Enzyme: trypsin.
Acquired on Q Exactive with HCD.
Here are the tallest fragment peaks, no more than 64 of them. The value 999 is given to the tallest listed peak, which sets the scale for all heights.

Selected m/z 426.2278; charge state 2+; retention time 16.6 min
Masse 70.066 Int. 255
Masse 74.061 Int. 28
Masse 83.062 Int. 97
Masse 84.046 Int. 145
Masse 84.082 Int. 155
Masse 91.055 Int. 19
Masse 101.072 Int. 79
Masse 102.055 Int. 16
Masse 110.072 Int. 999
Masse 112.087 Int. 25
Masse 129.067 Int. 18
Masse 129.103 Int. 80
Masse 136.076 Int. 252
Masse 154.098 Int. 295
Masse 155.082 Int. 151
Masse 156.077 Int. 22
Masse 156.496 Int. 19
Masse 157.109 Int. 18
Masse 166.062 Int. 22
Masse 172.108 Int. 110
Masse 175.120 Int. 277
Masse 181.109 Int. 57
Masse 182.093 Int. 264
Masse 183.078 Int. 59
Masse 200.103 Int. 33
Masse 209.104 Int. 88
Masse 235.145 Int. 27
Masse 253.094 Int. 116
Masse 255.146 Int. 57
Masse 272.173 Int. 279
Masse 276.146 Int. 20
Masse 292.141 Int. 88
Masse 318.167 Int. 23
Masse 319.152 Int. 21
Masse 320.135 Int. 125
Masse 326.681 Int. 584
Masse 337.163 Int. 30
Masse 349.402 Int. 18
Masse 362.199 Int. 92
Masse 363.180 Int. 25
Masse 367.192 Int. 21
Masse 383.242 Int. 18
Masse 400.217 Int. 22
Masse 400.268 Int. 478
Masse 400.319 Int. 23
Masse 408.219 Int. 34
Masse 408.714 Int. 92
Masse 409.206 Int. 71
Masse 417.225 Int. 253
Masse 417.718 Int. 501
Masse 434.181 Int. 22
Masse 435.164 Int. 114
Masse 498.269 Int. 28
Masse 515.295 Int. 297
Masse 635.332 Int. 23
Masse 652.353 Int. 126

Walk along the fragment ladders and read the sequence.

The precursor, m/z 426.2278 with charge state 2+, has neutral mass 850.441 Da.

y series, C-terminal end first, starting from the mass of water plus a proton (19.018):
y1 175.120: +156.102 = R
y2 272.173: +97.053 = P
y3 400.268: +128.095 = K
y4 515.295: +115.027 = D
y5 652.353: +137.058 = H
MH+ exceeds the last y ion by 199.10, corresponding to tentatively A + Q, order unknown

b series | from N-terminus | start H+ (1.007):
b2 200.103: +199.096 = tentatively A + Q, order unknown
b3 337.163: +137.060 = H

Partial sequence: [199.096 Da]HDKPR.

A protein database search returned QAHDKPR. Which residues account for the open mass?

Gap 199.096 -> QA (199.096)
Total: 850.441 Da calculated, 850.441 Da from the precursor.

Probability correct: 99%
Peak labels:
70.07 P immonium
84.05 Q-NH3 immonium
84.08 K-NH3 immonium
101.07 a1+
110.07 H immonium
112.09 R-NH3 immonium
157.11 y1-H2O+
172.11 a2+
175.12 y1+
181.11 int. AH-CO
182.09 b2-H2O+
183.08 b2-NH3+
200.10 b2+
209.10 int. AH
253.09 int. HD
255.15 y2-NH3+
272.17 y2+
318.17 y5-NH3++
319.15 b3-H2O+
320.14 b3-NH3+
326.68 y5++
337.16 b3+
362.20 y6++
383.24 y3-NH3+
400.27 y3+
417.23 p-H2O++
417.72 p-NH3++
434.18 b4-H2O+
435.16 b4-NH3+
498.27 y4-NH3+
515.30 y4+
635.33 y5-NH3+
652.35 y5+